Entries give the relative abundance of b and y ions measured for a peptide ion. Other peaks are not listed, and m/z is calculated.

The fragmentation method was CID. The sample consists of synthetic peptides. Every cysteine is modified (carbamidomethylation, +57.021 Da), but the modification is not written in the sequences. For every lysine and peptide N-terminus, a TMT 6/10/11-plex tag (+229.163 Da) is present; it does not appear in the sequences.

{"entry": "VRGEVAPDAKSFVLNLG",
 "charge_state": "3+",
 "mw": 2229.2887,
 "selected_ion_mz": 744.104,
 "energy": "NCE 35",
 "mz": [336.206, 421.258, 527.298, 562.817, 662.387, 671.404, 695.401, 730.919, 784.962, 841.509, 844.975, 858.496, 908.030, 951.536, 964.572, 1021.594, 1053.589, 1177.714],
 "intensity": [6, 12, 75, 6, 6, 31, 100, 12, 6, 19, 12, 38, 38, 6, 56, 75, 12, 12],
 "annotation": ["b4++", "b6++", "b8++", "b9++", "y6", "b4", "y11++", "y12++", "b11++", "b6", "y14++", "b12++", "b13++", "y16++", "b14++", "b15++", "b8", "y9"]}

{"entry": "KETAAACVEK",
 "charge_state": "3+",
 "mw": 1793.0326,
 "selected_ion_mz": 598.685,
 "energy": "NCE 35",
 "mz": [294.218, 358.739, 376.276, 382.712, 409.263, 418.231, 444.781, 453.749, 480.300, 489.268, 505.318, 515.818, 587.428, 604.387, 645.368, 709.889, 716.471, 764.417, 835.455, 888.555, 906.492, 959.593, 977.529, 1030.630, 1078.576, 1190.660, 1207.619, 1289.729, 1418.771],
 "intensity": [4, 24, 41, 4, 27, 1, 49, 1, 100, 4, 71, 66, 31, 27, 26, 45, 6, 47, 30, 7, 16, 10, 8, 13, 6, 2, 2, 2, 1],
 "annotation": ["b1++", "b2++", "y1", "y4++", "b3++", "y5++", "b4++", "y6++", "b5++", "y7++", "y2", "b6++", "b1", "y3", "b8++", "b9++", "b2", "y4", "y5", "b4", "y6", "b5", "y7", "b6", "y8", "b7", "y9", "b8", "b9"]}

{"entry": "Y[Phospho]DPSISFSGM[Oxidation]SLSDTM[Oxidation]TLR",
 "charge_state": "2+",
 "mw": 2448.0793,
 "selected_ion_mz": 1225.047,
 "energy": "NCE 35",
 "mz": [389.251, 473.200, 536.286, 588.227, 637.334, 739.337, 752.361, 772.312, 782.853, 839.393, 882.911, 885.396, 931.437, 952.477, 972.428, 988.951, 1039.509, 1119.496, 1186.544, 1206.528, 1243.566, 1263.550, 1330.598, 1410.585, 1477.666, 1564.698, 1610.701, 1677.782, 1697.733, 1812.760, 1861.867, 1913.808, 1976.894],
 "intensity": [2, 8, 1, 100, 25, 4, 4, 4, 1, 11, 2, 11, 2, 4, 4, 4, 7, 8, 12, 57, 4, 2, 9, 4, 3, 13, 2, 3, 2, 24, 45, 1, 3],
 "annotation": ["y3", "b1", "y4", "b2", "y5", "y13++", "y6", "b4", "y14++", "y7", "y16++", "b5", "y17++", "y8", "b6", "y18++", "y9", "b7", "y10", "b8", "y11", "b9", "y12", "b10", "y13", "y14", "b12", "y15", "b13", "b14", "y17", "b15", "y18"]}

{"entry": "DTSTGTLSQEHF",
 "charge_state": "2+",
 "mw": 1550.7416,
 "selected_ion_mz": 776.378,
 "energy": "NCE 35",
 "mz": [303.145, 345.197, 432.188, 446.245, 533.277, 560.246, 634.325, 647.278, 691.346, 693.839, 760.362, 792.394, 861.410, 905.478, 918.432, 992.510, 1019.479, 1106.511, 1120.568, 1207.559, 1249.611],
 "intensity": [16, 5, 4, 2, 4, 3, 5, 12, 4, 100, 4, 14, 4, 22, 5, 14, 2, 2, 18, 4, 66],
 "annotation": ["y2", "b1", "y3", "b2", "b3", "y4", "b4", "y5", "b5", "b11++", "y6", "b6", "y7", "b7", "y8", "b8", "y9", "y10", "b9", "y11", "b10"]}

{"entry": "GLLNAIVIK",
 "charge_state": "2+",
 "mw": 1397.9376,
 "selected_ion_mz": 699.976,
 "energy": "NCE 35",
 "mz": [287.192, 376.276, 400.276, 489.360, 513.360, 588.428, 627.403, 772.549, 811.524, 886.592, 910.592, 999.676, 1023.676, 1112.760],
 "intensity": [19, 80, 47, 89, 45, 87, 79, 39, 100, 65, 88, 44, 58, 10],
 "annotation": ["b1", "y1", "b2", "y2", "b3", "y3", "b4", "y5", "b6", "y6", "b7", "y7", "b8", "y8"]}

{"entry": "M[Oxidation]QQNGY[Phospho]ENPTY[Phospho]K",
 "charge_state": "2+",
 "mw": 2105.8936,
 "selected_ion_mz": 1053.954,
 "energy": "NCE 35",
 "mz": [376.276, 377.206, 505.264, 619.305, 633.323, 720.353, 737.796, 747.366, 804.387, 817.406, 931.449, 1047.417, 1176.459, 1290.502, 1303.521, 1360.542, 1387.555, 1474.585, 1488.603, 1730.703, 1731.632],
 "intensity": [32, 11, 12, 18, 14, 6, 10, 19, 5, 100, 44, 1, 30, 55, 7, 23, 2, 15, 5, 1, 8],
 "annotation": ["y1", "b1", "b2", "y2", "b3", "y3", "y9++", "b4", "b5", "y4", "y5", "b6", "b7", "b8", "y7", "y8", "b9", "y9", "b10", "y11", "b11"]}

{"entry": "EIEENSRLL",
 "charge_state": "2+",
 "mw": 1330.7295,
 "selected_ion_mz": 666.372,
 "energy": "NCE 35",
 "mz": [245.186, 359.213, 401.287, 472.297, 487.269, 488.319, 544.283, 600.825, 601.339, 602.362, 730.382, 731.405, 844.425, 860.447, 931.457, 973.531],
 "intensity": [2, 25, 1, 16, 2, 6, 100, 21, 56, 39, 38, 36, 19, 18, 9, 27],
 "annotation": ["y2", "b1", "y3", "b2", "y8++", "y4", "b7++", "b8++", "b3", "y5", "b4", "y6", "b5", "y7", "b6", "y8"]}

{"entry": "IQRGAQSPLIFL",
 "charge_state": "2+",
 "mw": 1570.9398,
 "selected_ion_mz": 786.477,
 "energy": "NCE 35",
 "mz": [279.170, 343.254, 442.269, 471.313, 485.785, 505.338, 534.312, 590.854, 602.391, 615.354, 627.414, 647.396, 684.435, 689.423, 720.930, 755.473, 883.531, 970.563, 1101.641, 1180.700, 1229.700, 1293.784],
 "intensity": [2, 3, 3, 4, 6, 1, 10, 100, 3, 5, 3, 76, 2, 2, 50, 4, 7, 9, 2, 11, 5, 9],
 "annotation": ["y2", "b1", "b6++", "b2", "b7++", "y4", "b8++", "b9++", "y5", "y11++", "b3", "b10++", "b4", "y6", "b11++", "b5", "b6", "b7", "y10", "b9", "y11", "b10"]}

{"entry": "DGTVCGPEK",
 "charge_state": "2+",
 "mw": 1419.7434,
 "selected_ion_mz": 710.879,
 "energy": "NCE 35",
 "mz": [330.200, 345.197, 376.276, 402.219, 459.749, 503.266, 505.318, 510.273, 602.371, 659.393, 762.365, 819.423, 916.440, 918.492, 1019.539, 1045.482, 1076.561],
 "intensity": [2, 61, 71, 15, 10, 51, 9, 2, 93, 86, 41, 100, 6, 35, 14, 47, 95],
 "annotation": ["y4++", "b1", "y1", "b2", "y6++", "b3", "y2", "y7++", "y3", "y4", "b5", "y5", "b7", "y6", "y7", "b8", "y8"]}

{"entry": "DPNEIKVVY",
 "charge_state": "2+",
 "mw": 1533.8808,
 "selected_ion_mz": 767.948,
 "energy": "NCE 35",
 "mz": [345.197, 556.293, 578.342, 627.877, 677.411, 685.335, 737.476, 798.419, 850.560, 979.603, 1093.646, 1190.698],
 "intensity": [40, 4, 43, 56, 100, 14, 10, 7, 11, 2, 1, 55],
 "annotation": ["b1", "b3", "b6++", "b7++", "b8++", "b4", "y4", "b5", "y5", "y6", "y7", "y8"]}

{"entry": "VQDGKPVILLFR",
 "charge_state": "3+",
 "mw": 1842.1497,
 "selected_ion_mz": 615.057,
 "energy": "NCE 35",
 "mz": [322.187, 329.239, 429.284, 435.271, 457.297, 493.805, 542.332, 548.355, 572.324, 591.866, 607.913, 636.424, 648.408, 661.440, 693.937, 704.950, 757.966, 760.508, 761.492, 835.026, 857.561],
 "intensity": [1, 5, 1, 1, 3, 22, 1, 2, 62, 11, 1, 100, 18, 2, 4, 29, 18, 2, 19, 13, 15],
 "annotation": ["y2", "b1", "y7++", "y3", "b2", "b5++", "b6++", "y4", "b3", "b7++", "y8++", "y9++", "b8++", "y5", "y10++", "b9++", "y11++", "y6", "b10++", "b11++", "y7"]}

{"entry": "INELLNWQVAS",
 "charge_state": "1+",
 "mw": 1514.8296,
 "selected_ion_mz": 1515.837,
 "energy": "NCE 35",
 "mz": [457.297, 586.340, 699.424, 812.508, 926.551, 1112.630, 1240.689, 1339.757, 1410.794],
 "intensity": [3, 19, 34, 49, 74, 65, 100, 99, 93],
 "annotation": ["b2", "b3", "b4", "b5", "b6", "b7", "b8", "b9", "b10"]}

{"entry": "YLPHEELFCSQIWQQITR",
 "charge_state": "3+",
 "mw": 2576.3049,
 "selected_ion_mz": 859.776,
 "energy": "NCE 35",
 "mz": [276.167, 370.718, 389.251, 393.234, 435.240, 499.761, 506.318, 517.309, 556.303, 580.315, 603.370, 629.837, 645.368, 660.330, 709.852, 733.864, 740.429, 753.368, 790.406, 817.398, 831.447, 869.472, 873.940, 944.531, 966.979, 987.978, 998.514, 1031.009, 1036.505, 1072.590, 1095.038, 1111.599, 1151.580, 1159.622, 1202.104, 1258.667, 1319.652, 1418.698, 1466.721, 1505.730, 1579.805, 1708.848, 1746.872],
 "intensity": [5, 10, 7, 5, 18, 46, 19, 20, 50, 2, 9, 25, 40, 1, 21, 1, 14, 22, 1, 41, 88, 4, 100, 39, 30, 10, 7, 43, 3, 16, 36, 11, 39, 27, 14, 10, 23, 2, 13, 1, 3, 1, 1],
 "annotation": ["y2", "b4++", "y3", "b1", "b5++", "b6++", "b2", "y4", "b7++", "y9++", "b3", "b8++", "y5", "y10++", "b9++", "y11++", "b4", "b10++", "y12++", "b11++", "y6", "b5", "b12++", "y7", "b13++", "y15++", "b6", "b14++", "y16++", "y8", "b15++", "b7", "b16++", "y9", "b17++", "b8", "y10", "b9", "y11", "b10", "y12", "y13", "b12"]}

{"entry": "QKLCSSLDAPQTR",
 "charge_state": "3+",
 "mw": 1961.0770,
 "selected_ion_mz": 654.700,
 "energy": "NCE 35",
 "mz": [344.175, 358.229, 400.717, 414.789, 494.804, 501.278, 538.320, 567.764, 572.315, 581.836, 624.306, 638.378, 687.342, 695.892, 731.410, 800.426, 802.935, 843.966, 887.458, 894.490, 974.490, 1134.521],
 "intensity": [1, 4, 2, 4, 4, 3, 3, 2, 49, 7, 4, 4, 5, 100, 12, 1, 4, 3, 2, 2, 3, 2],
 "annotation": ["y6++", "b1", "y7++", "b3++", "b4++", "y4", "b5++", "y10++", "y5", "b6++", "y11++", "b7++", "y6", "b8++", "b9++", "y7", "y12++", "b11++", "y8", "b12++", "y9", "y10"]}